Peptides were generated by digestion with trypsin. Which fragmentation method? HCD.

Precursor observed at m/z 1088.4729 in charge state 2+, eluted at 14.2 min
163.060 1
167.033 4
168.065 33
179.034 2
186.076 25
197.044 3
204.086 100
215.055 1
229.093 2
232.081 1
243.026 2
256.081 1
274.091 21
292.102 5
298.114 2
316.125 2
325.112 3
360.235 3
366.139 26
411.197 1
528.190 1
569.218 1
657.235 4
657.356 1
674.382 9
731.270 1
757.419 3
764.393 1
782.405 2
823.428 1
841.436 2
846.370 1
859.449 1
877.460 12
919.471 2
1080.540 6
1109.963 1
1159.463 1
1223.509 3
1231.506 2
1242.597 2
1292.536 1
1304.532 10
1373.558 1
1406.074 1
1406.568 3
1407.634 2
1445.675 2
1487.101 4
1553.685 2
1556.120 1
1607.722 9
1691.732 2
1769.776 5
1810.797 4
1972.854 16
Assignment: no confident match
Observed mass: 2174.931 Da